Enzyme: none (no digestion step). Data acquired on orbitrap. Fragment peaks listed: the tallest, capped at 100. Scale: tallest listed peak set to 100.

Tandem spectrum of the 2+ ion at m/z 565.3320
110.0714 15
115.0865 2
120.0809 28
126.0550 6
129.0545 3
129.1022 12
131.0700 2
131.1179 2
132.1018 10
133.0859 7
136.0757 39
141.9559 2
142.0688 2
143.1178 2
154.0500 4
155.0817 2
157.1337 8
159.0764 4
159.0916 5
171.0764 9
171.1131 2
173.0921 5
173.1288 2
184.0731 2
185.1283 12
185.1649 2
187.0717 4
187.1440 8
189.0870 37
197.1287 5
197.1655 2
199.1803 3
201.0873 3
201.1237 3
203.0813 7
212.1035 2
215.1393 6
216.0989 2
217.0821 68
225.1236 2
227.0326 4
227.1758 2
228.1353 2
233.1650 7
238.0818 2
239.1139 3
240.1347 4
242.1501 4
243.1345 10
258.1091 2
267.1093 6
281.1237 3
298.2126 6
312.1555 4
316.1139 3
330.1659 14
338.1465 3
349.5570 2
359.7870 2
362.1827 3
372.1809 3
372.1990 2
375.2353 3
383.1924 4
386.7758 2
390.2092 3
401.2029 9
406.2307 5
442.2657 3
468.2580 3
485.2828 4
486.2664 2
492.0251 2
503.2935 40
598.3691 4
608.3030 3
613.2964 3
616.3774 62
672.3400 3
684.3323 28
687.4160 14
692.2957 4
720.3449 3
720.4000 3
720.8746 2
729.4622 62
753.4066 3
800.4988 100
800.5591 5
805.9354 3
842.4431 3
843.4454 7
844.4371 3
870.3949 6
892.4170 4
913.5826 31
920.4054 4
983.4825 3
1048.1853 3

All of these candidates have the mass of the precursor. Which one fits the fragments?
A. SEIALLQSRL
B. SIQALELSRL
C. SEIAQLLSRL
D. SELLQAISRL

Candidate A. The matched b and y ions number 10 for A, 3 for B, 8 for C and 7 for D.

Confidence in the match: 99%
Marked peaks: [(800.4988, "y7"), (217.0821, "b2"), (616.3774, "y5"), (729.4622, "y6"), (503.2935, "y4"), (189.0870, "a2"), (913.5826, "y8"), (330.1659, "b3"), (185.1283, "internal IA"), (243.1345, "internal EI"), (132.1018, "y1"), (401.2029, "b4"), (157.1337, "internal IA-CO"), (298.2126, "internal IAL"), (215.1393, "internal EI-CO"), (598.3691, "y5-H2O"), (312.1555, "b3-H2O"), (242.1501, "internal LQ"), (485.2828, "y4-H2O"), (383.1924, "b4-H2O"), (199.1803, "internal LL-CO"), (442.2657, "internal LLQS"), (375.2353, "y3"), (227.1758, "internal LL"), (486.2664, "y4-NH3"), (372.1990, "internal QSR"), (225.1236, "internal EI-H2O"), (216.0989, "internal QS")]